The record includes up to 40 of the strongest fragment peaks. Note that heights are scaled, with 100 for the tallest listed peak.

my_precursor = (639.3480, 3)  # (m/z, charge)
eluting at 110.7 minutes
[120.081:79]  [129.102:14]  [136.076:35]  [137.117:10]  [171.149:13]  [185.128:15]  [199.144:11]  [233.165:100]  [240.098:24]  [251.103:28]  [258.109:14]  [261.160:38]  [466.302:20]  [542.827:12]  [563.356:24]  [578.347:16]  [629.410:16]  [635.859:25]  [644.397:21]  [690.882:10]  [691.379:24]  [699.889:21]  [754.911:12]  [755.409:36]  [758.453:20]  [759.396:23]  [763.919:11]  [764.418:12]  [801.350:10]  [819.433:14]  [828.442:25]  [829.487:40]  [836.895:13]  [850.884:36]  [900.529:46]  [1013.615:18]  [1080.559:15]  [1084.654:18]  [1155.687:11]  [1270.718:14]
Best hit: FLEQQN(deam)AALAAEVNRLK
Probability: 0.99
Modifications: deamidation on N6
Elemental formula: C84H138N24O27
Bond coverage: 11 of 16
Source protein: Desmin (DES, P17661)
Location: 128-144
Taxon: Homo sapiens
Neutral mass: 1915.022 Da
Interpreted peaks:
233.17  a2
120.08  immonium F
900.53  y8
829.49  y7
261.16  b2
755.41  y14-NH3++
828.44  y15++
635.86  y12++
240.10  int(EQ-H2O)
691.38  y13-NH3++
699.89  y13++
758.45  y6
1013.62  y9
1084.65  y10
629.41  y5
578.35  y11++
185.13  int(AL)
129.10  y1-H2O
1270.72  y12
819.43  y15-H2O++
258.11  int(EQ)
764.42  y14++ iso1
754.91  y14-H2O++
542.83  y10++
1155.69  y11
763.92  y14++
690.88  y13-H2O++

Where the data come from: The sample was prepared from Homo sapiens. Proteins were proteolysed with trypsin. Fragmentation type: HCD.